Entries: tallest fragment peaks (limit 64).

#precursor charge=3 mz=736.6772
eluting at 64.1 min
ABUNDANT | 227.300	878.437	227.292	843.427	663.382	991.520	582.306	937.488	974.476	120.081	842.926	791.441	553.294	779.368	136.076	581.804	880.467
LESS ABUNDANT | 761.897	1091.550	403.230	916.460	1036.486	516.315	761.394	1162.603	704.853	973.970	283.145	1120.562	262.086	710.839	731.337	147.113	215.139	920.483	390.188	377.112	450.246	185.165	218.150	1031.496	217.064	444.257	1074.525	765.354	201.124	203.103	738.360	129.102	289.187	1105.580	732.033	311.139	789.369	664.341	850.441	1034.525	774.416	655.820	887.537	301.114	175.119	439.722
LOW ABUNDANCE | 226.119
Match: M[Oxidation]NDFYIVDRDAFFNPATR 0.90
Modified residues: oxidation on M1
Elemental formula: C99H142N26O30S
Calculated mass: 2207.0106 Da
Error: -0.4 ppm
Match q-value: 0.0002
Protein match: Anoctamin-6 (ANO6, Q4KMQ2)
Measured neutral mass: 2207.010 Da
Order taken from the database: M1-N2, V7-N14, P15-T17
Fragment annotation: 120.08: immonium F, 136.08: immonium Y, 175.12: y1, 262.09: b2, 377.11: b3, 444.26: y4, 704.85: y12^2, 761.39: y13^2, 761.90: y13^2 isotope, 842.93: y14^2, 843.43: y14^2 isotope, 916.46: y15^2, 973.97: y16^2, 974.48: y16^2 isotope

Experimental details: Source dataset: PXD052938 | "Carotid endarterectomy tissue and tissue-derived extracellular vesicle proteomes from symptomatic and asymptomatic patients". The sample was taken from Homo sapiens. Proteolytic enzyme: trypsin. Peptides were fragmented with HCD and the spectra were recorded on Orbitrap Exploris 480.